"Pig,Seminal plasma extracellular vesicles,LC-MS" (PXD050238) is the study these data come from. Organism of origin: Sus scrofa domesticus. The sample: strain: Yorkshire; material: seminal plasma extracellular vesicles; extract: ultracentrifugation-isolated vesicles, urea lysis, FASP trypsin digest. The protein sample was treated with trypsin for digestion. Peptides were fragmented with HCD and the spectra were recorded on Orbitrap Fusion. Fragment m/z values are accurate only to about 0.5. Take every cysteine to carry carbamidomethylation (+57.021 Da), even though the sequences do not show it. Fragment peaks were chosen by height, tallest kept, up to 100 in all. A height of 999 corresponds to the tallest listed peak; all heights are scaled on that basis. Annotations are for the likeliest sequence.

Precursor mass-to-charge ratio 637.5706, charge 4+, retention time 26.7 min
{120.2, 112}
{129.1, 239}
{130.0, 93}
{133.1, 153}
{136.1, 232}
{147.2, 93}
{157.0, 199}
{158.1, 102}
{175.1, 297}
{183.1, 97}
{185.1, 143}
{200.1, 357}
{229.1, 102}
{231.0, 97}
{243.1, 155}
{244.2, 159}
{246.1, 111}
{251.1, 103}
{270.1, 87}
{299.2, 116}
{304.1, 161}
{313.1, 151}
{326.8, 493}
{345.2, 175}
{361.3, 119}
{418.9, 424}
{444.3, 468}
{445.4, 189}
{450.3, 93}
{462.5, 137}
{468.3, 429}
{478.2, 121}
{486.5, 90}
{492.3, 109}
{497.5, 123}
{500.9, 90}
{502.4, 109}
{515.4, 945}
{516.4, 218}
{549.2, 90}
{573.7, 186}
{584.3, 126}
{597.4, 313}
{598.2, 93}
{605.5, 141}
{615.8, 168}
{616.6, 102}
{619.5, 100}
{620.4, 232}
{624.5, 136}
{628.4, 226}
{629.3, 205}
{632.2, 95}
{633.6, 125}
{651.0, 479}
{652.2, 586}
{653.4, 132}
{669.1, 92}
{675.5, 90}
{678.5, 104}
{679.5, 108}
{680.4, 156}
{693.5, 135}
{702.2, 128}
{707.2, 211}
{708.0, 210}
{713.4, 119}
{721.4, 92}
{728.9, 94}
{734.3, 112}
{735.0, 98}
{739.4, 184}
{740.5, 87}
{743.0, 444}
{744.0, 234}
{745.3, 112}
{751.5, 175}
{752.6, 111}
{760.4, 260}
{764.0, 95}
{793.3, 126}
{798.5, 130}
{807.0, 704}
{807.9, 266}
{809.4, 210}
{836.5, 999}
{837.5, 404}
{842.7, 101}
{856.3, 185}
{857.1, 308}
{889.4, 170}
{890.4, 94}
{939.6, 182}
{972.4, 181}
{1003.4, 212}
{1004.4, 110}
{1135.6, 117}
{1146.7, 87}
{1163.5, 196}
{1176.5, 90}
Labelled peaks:
175.1	y1
246.1	y2
345.2	y3
444.3	y4
515.4	y5
326.8	y6(2+)
739.4	y7
836.5	y8
418.9	y8(2+)
624.5	y12(2+)
468.3	b4
597.4	b5
299.2	b5(2+)
760.4	b6
889.4	b7
1003.4	b8
502.4	b8(2+)
1163.5	b9
743.0	b12(2+)
807.0	b13(2+)
450.3	b4-18
1135.6	a9
651.0	b10(2+) or y17(3+)
136.1	immonium Y
516.4	y5+i
740.5	y7+i
837.5	y8+i
890.4	b7+i
1004.4	b8+i
Rank 1: RPVDEYENCHLAQVPSHAVVAR [near certain]
Modifications: only the fixed ones | Chemical formula: C109H171N35O34S | Explained intensity: 46% | Stretches of unproven order: R1-D4, L11-A12